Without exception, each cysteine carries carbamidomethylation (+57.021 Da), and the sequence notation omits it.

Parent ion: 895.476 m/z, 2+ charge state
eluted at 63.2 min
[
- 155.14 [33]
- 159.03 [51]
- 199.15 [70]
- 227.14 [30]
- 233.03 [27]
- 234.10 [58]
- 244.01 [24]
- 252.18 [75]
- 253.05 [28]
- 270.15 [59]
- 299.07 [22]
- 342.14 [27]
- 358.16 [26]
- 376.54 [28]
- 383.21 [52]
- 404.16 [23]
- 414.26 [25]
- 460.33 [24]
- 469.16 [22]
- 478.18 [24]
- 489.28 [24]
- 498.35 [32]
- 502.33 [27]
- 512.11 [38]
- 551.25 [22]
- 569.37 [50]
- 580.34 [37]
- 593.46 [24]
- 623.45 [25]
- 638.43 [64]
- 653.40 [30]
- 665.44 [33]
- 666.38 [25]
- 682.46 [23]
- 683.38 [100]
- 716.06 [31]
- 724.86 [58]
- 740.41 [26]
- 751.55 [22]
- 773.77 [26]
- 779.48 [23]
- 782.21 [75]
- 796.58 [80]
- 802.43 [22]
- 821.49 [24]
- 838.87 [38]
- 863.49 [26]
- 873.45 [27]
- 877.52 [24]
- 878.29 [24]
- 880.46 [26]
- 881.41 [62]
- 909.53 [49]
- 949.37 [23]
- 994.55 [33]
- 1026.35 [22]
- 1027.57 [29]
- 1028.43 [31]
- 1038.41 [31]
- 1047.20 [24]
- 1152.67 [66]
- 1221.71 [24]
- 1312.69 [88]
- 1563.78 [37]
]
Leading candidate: ILDK(+8)CNEIINWLDK(+8) - 99%
Mods: a heavy SILAC label on K4 and a heavy SILAC label on K14
Calculated mass: 1788.9415 Da
Bonds covered: 13 of 13
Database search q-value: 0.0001
Source protein: Heat shock cognate 71 kDa protein (HSPA8, P11142)
Position in protein: 570-583
Protein's organism: Homo sapiens
Neutral mass: 1788.937 Da
Residues the ladder does not order: none
Identified fragments: 155.14 = y1, 270.15 = y2, 383.21 = y3, 569.37 = y4, 683.38 = y5, 796.58 = y6, 909.53 = y7, 1038.41 = y8, 1152.67 = y9, 1312.69 = y10, 724.86 = y11^2, 1563.78 = y12, 838.87 = y13^2, 227.14 = b2, 342.14 = b3, 638.43 = b5, 881.41 = b7, 994.55 = b8, 1221.71 = b10, 252.18 = y2-H2O, 551.25 = y4-H2O, 779.48 = y6-NH3, 460.33 = b4-H2O, 863.49 = b7-H2O, 199.15 = a2, 159.03 = imm(W)

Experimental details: The sample material stems from Homo sapiens. Recorded for this sample: strain: HEK293 Flp-In T-REx; material: whole cell lysate; medium: SILAC DMEM high glucose with 10% dialyzed FBS; time: 72 h after siRNA transfection; silac mix: TRABD siRNA versus non-targeting siRNA. Digested with trypsin. These are HCD spectra acquired on Orbitrap Ascend. MS2 resolution: low (0.5 m/z tolerance).